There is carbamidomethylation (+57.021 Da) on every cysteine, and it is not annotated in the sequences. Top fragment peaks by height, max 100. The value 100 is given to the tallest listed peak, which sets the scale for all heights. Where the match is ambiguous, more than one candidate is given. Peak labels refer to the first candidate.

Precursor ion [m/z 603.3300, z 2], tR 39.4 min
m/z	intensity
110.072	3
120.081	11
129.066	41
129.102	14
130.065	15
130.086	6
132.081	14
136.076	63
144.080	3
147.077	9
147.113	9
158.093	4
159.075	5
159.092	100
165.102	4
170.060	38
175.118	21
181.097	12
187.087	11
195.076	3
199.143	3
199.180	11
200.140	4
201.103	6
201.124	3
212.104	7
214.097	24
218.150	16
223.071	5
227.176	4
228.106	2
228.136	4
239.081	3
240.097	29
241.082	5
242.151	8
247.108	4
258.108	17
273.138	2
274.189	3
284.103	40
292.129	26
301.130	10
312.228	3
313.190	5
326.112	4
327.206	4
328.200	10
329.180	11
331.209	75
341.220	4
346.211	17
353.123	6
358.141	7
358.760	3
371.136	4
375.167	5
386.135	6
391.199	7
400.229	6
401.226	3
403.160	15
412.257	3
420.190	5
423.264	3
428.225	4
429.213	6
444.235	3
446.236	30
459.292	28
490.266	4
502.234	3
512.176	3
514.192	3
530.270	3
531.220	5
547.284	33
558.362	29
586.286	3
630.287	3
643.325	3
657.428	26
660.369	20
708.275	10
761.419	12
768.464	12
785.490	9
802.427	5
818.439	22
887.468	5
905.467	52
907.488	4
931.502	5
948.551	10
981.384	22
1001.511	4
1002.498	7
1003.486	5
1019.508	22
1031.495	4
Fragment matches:
| m/z | ion |
|---|---|
| 129.10 | y1-H2O |
| 130.09 | y1-NH3 |
| 136.08 | immonium Y |
| 147.11 | y1 |
| 200.14 | y2-H2O |
| 201.12 | y2-NH3 |
| 218.15 | y2 |
| 240.10 | b2-H2O |
| 241.08 | b2-NH3 |
| 258.11 | b2 |
| 312.23 | internal VVI |
| 328.20 | y3-H2O |
| 329.18 | y3-NH3 |
| 341.22 | internal VIQ |
| 346.21 | y3 |
| 391.20 | internal YQV |
| 403.16 | b3-H2O |
| 412.26 | internal VIQA |
| 420.19 | internal QYQ |
| 459.29 | y4 |
| 490.27 | internal YQVV |
| 531.22 | b4-H2O |
| 558.36 | y5 |
| 630.29 | b5-H2O |
| 657.43 | y6 |
| 768.46 | y7-NH3 |
| 785.49 | y7 |
| 948.55 | y8 |
Top hit: EQYQVVIQAK - near certain
PTMs: none | Calculated monoisotopic mass: 1204.6452 Da | Matched intensity: 30% | Neutral mass: 1204.645 Da | Stretches of unproven order: E1-Q2

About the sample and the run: Species sampled: Homo sapiens. Conditions of this sample: material: urine; method: Orbitrap Exploris 480, FAIMS 3 compensation voltages, 180 min gradient. The digesting enzyme was trypsin. Precursors were fragmented using HCD.